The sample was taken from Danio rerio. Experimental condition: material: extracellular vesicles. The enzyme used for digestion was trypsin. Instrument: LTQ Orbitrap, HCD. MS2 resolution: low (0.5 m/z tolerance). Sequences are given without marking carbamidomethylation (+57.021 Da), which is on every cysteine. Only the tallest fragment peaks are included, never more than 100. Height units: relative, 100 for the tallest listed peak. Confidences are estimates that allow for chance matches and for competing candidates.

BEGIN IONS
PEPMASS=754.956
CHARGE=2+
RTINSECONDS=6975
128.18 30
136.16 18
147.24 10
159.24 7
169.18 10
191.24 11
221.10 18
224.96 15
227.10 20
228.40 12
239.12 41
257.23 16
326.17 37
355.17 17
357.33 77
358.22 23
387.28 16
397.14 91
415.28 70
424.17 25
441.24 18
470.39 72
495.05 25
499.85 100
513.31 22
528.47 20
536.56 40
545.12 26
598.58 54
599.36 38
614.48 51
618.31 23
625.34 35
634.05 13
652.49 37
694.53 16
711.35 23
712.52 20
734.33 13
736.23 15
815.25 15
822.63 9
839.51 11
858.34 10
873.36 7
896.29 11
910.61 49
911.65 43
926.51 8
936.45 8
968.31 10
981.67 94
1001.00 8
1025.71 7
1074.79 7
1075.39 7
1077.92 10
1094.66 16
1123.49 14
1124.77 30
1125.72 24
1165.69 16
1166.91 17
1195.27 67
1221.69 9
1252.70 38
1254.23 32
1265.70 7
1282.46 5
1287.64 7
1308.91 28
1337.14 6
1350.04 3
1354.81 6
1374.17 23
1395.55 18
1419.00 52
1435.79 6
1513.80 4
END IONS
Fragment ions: y1 = 147.24, y3 = 357.33, y4 = 470.39, y5 = 598.58, y7 = 839.51, y8 = 910.61, y9 = 981.67, y10 = 1094.66, y11 = 1165.69, y12 = 1252.70, b2 = 257.23, b4 = 415.28, b5 = 528.47, y6-NH3 = 694.53, y7-NH3 = 822.63, b2-H2O = 239.12, b3-H2O = 326.17, b7-H2O = 652.49, a1 = 128.18, a4 = 387.28, y3 iso1 = 358.22
Hits:
* (ac)-LTSALAAQLQIPIK (prob. 85%)
Mods: acetylation on the N-terminus | Molecular formula: C69H121N17O20 | Calculated monoisotopic mass: 1507.8974 Da | Explained intensity: 38% | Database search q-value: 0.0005 | Neutral mass: 1507.897 Da